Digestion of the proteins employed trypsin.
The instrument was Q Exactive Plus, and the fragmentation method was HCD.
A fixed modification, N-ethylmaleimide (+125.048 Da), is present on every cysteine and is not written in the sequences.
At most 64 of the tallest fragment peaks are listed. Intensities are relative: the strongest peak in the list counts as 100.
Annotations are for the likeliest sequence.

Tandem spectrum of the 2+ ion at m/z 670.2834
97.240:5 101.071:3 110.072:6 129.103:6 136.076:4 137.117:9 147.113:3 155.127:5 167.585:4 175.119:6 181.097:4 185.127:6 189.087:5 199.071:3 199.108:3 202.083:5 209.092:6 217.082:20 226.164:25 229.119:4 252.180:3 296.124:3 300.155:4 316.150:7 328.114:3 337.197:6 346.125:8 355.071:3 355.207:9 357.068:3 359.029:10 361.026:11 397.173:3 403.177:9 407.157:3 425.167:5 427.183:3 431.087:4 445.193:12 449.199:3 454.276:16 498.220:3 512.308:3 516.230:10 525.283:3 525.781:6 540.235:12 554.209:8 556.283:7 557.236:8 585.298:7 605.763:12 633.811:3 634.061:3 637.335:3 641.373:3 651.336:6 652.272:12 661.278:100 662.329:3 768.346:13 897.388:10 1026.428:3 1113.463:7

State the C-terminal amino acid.
Arginine [R].

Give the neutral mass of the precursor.
1338.552 Da, obtained as 2 × (m/z − 1.00728).

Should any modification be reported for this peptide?
Yes. Mods: deamidation on Q5.

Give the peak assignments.
imm H 110.072, y1 175.119, SE-CO internal 189.087, SE-H2O internal 199.071, a2 199.108, b2-H2O 209.092, SE internal 217.082, Q[Deamidated]V internal 229.119, b3-H2O 296.124, SEQ[Deamidated]-H2O internal 328.114, SEQ[Deamidated] internal 346.125, y2 403.177, b4-H2O 425.167, SEQ[Deamidated]V internal 445.193, y6++ 449.199, y3 540.235, b5-H2O 554.209, y8++ 557.236, y9++ 605.763, precursor-H2O++ 661.278, y5 768.346, y6 897.388, y7 1026.428, y8 1113.463

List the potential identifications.
EPSEQ[Deamidated]VEHCR
Est. probability: 0.99
Competing matches: none

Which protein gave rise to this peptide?
Malic enzyme (Men, Q9NIW2), residues 253 to 262 (shared; other genes: 8).

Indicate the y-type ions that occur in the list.
y1, y2, y3, y5, y6, y7, y8 and y9.

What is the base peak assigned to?
The peak at m/z 661.278 comes from precursor-H2O++, that is, the whole peptide after loss of water.

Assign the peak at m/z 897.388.
At m/z 897.388: y6, corresponding to the last 6 residues (QVEHCR), charge 1+.